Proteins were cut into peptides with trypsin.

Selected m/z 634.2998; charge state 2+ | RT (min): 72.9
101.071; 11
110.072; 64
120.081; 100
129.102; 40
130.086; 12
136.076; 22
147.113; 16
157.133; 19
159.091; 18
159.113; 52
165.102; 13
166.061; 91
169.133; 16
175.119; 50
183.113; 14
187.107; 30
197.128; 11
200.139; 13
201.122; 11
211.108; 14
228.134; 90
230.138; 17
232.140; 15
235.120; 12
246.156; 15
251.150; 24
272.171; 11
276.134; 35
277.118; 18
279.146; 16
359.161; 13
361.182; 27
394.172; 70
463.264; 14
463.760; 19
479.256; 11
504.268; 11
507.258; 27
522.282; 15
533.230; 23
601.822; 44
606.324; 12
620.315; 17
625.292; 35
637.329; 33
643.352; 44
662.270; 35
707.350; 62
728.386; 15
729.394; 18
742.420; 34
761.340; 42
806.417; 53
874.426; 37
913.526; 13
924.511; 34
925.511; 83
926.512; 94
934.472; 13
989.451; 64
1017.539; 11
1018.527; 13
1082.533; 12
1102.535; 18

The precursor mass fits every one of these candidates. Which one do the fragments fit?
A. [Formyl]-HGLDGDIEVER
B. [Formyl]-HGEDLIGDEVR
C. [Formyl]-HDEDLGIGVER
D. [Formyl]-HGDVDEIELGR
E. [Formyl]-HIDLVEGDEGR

E = [Formyl]-HIDLVEGDEGR. For the b and y ions, the match counts are 3 for A, 3 for B, 3 for C, 4 for D and 14 for E.

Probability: 0.90
Assignments:
175.12 → y1
232.14 → y2
361.18 → y3
533.23 → y5
662.27 → y6
761.34 → y7
874.43 → y8
989.45 → y9
1102.54 → y10
166.06 → b1
279.15 → b2
394.17 → b3
507.26 → b4
606.32 → b5
251.15 → a2
625.29 → precursor-H2O²⁺
110.07 → H immonium